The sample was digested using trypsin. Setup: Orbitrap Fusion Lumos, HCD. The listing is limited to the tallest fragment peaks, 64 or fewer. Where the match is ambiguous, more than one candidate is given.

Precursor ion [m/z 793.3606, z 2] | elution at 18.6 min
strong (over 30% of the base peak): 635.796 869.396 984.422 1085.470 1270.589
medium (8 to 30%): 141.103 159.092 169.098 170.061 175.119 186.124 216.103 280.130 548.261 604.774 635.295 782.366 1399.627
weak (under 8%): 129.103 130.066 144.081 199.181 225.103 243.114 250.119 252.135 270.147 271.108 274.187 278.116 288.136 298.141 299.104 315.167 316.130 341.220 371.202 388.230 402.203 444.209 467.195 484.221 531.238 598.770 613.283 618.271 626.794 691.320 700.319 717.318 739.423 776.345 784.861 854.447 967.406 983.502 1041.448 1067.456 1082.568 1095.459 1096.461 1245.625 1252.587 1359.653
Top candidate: WEK(+57.02)TDSFSC(+57.02)NVR, highly likely
Molecular formula: C67H100N20O23S; Monoisotopic mass: 1584.6991 Da; Intensity explained: 66%; Backbone bonds with an ion: 11 of 11; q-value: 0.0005; Neutral mass: 1584.707 Da; Residues the ladder does not order: none
Peak identities: 159.092 W immonium, 175.119 y1, 274.187 y2, 288.136 a2, 315.167 int EK(+57.02), 316.130 b2, 371.202 y3-NH3, 388.230 y3, 484.221 b3-NH3, 531.238 y4-NH3, 548.261 y4, 618.271 y5-NH3, 626.794 y10-H2O^2, 635.295 y5, 635.796 y10^2, 700.319 y11^2, 717.318 b5, 782.366 y6, 869.396 y7, 984.422 y8, 1067.456 y9-H2O, 1085.470 y9, 1252.587 y10-H2O, 1270.589 y10, 1399.627 y11